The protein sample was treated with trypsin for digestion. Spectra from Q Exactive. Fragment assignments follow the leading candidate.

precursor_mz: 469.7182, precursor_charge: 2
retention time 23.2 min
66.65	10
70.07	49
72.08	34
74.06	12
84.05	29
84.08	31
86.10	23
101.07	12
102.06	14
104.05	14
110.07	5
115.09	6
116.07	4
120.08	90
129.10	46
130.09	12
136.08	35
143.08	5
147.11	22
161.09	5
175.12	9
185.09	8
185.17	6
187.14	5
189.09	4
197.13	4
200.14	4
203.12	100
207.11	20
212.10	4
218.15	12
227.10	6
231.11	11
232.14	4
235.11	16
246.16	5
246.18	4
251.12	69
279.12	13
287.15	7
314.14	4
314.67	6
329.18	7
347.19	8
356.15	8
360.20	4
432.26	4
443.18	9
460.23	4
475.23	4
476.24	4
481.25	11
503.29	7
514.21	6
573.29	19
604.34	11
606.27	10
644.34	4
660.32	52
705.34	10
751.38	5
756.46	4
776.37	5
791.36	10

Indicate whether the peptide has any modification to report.
None to report.

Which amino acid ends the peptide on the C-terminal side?
Residue: lysine (K).

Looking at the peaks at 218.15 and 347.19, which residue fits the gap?
Observed difference: 129.04. Matching residue: glutamate (E). Residue mass: 129.04.

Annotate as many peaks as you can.
147.11  y1
218.15  y2
347.19  y3
476.24  y4
573.29  y5
287.15  y5 2+
660.32  y6
791.36  y7
279.12  b2
129.10  y1-H2O
130.09  y1-NH3
200.14  y2-H2O
329.18  y3-H2O
251.12  a2
314.14  internal SPE
356.15  internal PEE
443.18  internal SPEE
70.07  immonium P
84.05  immonium E-H2O
84.08  immonium K-NH3
102.06  immonium E
104.05  immonium M
120.08  immonium F

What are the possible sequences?
FMSPEEAK
Confidence in the match: 0.99

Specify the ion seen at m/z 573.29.
That peak, m/z 573.29, is y5: the last 5 residues (PEEAK), charge 1+.

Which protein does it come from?
ATP-dependent Clp protease proteolytic subunit (clpP, A1B1H6), residues 183 to 190.

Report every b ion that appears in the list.
b2.

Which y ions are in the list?
y1, y2, y3, y4, y5, y6 and y7.